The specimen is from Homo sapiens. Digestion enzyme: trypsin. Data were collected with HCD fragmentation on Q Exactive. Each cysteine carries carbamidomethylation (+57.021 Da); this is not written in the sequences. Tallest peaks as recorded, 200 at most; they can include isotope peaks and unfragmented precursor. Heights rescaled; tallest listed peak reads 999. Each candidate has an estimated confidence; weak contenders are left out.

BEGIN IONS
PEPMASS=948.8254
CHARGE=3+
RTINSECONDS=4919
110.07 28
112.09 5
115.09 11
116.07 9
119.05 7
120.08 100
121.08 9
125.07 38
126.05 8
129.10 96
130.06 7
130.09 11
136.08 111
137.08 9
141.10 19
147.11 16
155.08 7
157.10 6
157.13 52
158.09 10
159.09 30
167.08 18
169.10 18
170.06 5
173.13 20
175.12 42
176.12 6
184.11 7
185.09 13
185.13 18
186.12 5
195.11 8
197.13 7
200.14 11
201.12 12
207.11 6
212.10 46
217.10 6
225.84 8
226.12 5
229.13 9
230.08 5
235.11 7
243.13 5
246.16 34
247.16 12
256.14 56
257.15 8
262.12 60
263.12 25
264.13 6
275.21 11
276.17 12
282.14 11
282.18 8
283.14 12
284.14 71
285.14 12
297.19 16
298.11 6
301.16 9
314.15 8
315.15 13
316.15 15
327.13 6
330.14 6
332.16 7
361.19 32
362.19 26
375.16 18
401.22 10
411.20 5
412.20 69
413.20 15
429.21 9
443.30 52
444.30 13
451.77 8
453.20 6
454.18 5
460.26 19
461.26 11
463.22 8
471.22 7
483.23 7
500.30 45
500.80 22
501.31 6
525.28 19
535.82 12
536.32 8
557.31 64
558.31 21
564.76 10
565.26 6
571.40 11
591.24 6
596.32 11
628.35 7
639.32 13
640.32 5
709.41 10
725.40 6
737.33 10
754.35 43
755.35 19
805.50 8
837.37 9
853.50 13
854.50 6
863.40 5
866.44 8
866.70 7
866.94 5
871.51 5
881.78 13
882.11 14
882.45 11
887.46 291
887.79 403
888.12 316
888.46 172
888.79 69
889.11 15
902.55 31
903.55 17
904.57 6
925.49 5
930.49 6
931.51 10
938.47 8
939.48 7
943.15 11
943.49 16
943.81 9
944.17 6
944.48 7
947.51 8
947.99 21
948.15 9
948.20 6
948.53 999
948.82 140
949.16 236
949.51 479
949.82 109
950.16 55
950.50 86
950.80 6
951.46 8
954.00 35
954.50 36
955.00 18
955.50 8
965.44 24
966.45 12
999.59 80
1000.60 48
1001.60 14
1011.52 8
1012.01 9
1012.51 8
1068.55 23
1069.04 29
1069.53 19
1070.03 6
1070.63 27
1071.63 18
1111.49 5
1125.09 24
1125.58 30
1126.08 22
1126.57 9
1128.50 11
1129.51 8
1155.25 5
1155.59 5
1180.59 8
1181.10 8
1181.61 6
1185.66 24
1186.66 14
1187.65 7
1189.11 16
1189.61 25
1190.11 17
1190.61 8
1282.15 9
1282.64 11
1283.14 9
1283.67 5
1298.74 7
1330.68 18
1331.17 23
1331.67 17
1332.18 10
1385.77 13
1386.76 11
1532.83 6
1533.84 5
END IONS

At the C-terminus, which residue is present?
Lysine, symbol K.

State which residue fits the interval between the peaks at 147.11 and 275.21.
Peak-to-peak difference 128.10; matches lysine (K), residue mass 128.09.

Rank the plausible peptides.
ALPWQLNDPNYFSIDAPPSFKPAKK
Probability correct: 0.99

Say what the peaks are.
imm(F) 120.08; imm(F) iso1 121.08; y_1-H2O 129.10; y_1-NH3 130.09; imm(Y) 136.08; imm(Y) iso1 137.08; y_1 147.11; a_2 157.13; imm(W) 159.09; b_2 185.13; internal PPS-H2O 264.13; y_2 275.21; internal PPS 282.14; b_3 282.18; internal KPA 297.19; internal SID 316.15; internal NDP 327.13; internal PSF 332.16; internal PWQ 412.20; internal PWQ iso1 413.20; internal PPSF 429.21; y_4 443.30; y_4 iso1 444.30; y_8++ 451.77; internal PSFK 460.26; internal PSFK iso1 461.26; internal FSID 463.22; y_9++ 500.30; y_9++ iso1 500.80; internal LPWQ 525.28; y_10++ 535.82; y_10++ iso1 536.32; internal PPSFK 557.31; internal PPSFK iso1 558.31; y_5 571.40; b_5 596.32; internal PSFKPA 628.35; internal PWQLN 639.32; internal PWQLN iso1 640.32; b_6 709.41; internal PWQLND 754.35; internal PWQLND iso1 755.35; y_7 805.50; y_23+++ 887.46; y_23+++ iso1 887.79; y_23+++ iso2 888.12; y_23+++ iso3 888.46; y_8 902.55; y_8 iso1 903.55; b_8 938.47; b_8 iso1 939.48; parent-NH3+++ 943.15; parent-NH3+++ iso1 943.49; y_17++ 954.00; y_17++ iso1 954.50; y_17++ iso2 955.00; y_17++ iso3 955.50; y_9 999.59; y_9 iso1 1000.60; y_9 iso2 1001.60; y_18++ 1011.52; y_19++ 1068.55; y_10 1070.63; y_10 iso1 1071.63; y_20++ 1125.09; y_20++ iso1 1125.58; y_20++ iso2 1126.08; y_20++ iso3 1126.57; y_21-NH3++ 1180.59; y_21-NH3++ iso1 1181.10; y_21-NH3++ iso2 1181.61; y_11 1185.66; y_11 iso1 1186.66; y_21++ 1189.11; y_21++ iso1 1189.61; y_21++ iso2 1190.11; y_21++ iso3 1190.61; y_22++ 1282.15; y_12 1298.74; y_23++ 1330.68; y_23++ iso1 1331.17; y_23++ iso2 1331.67; y_23++ iso3 1332.18; y_13 1385.77; y_13 iso1 1386.76; y_14 1532.83; y_14 iso1 1533.84